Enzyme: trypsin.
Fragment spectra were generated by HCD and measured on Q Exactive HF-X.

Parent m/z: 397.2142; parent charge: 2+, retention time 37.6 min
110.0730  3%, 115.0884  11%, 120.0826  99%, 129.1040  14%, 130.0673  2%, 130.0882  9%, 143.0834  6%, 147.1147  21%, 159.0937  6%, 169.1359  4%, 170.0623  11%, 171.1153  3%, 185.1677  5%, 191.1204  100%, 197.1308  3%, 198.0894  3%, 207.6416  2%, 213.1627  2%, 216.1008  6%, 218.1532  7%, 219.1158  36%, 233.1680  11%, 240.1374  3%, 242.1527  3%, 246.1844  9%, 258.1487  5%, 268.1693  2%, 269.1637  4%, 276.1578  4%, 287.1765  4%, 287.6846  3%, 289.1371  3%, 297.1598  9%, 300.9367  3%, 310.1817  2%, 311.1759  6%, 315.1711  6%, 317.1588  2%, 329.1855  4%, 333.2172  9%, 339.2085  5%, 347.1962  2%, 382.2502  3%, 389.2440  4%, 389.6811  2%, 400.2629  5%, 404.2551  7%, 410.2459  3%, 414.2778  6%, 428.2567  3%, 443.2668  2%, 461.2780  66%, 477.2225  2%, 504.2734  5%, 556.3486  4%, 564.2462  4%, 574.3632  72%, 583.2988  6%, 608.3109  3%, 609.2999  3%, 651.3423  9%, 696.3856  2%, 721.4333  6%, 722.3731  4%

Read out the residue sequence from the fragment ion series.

For precursor m/z 397.2142 and charge 2+: neutral mass 792.414 Da.

y ladder (C-terminus first), start = water + proton (19.018):
y1 147.1147: +128.0969 = K
y2 276.1578: +129.0431 = E
y3 389.2440: +113.0862 = L/I
y4 504.2734: +115.0294 = D
y5 651.3423: +147.0689 = F
y6 722.3731: +71.0308 = A
Between the last y ion and the whole peptide (MH+): 71.05 = A

matched_peptide = AAFDIEK; calculated_mass = 792.402 Da. The ladders do not distinguish L from I.

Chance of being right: 99%
Ion assignments: imm. F (120.0826), y1+ (147.1147), y1-H2O+ (129.1040), a2+ (115.0884), y5+ (651.3423), y1-NH3+ (130.0882), b2+ (143.0834), y4+ (504.2734), y2-H2O+ (258.1487), y2+ (276.1578), y3+ (389.2440), y6+ (722.3731)